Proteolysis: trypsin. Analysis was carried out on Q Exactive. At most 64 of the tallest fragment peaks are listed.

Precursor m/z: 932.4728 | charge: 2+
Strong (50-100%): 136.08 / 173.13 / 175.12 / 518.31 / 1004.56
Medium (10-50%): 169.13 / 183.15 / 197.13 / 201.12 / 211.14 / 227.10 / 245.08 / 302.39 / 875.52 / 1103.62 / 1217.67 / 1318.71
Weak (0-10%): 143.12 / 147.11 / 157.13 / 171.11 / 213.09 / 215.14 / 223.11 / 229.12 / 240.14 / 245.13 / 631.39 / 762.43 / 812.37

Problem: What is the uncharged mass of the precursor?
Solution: 1862.931 Da, obtained as 2 × (m/z − 1.00728).

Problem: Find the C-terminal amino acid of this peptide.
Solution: R, arginine.

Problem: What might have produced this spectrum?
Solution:
1) DEMGLTNVEIMIPFVR (confidence 99%)

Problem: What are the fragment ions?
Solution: internal GL-28 = 143.12; internal GL = 171.11; y1 = 175.12; internal IP-28 = 183.15; internal LT-18 = 197.13; internal VE-28 = 201.12; internal IP = 211.14; internal LT = 215.14; internal VE = 229.12; b2 = 245.08; internal IM = 245.13; y4 = 518.31; y5 = 631.39; y6 = 762.43; y7 = 875.52; y8 = 1004.56; y9 = 1103.62; y10 = 1217.67; y11 = 1318.71

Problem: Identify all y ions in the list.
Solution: y1, y4, y5, y6, y7, y8, y9, y10 and y11.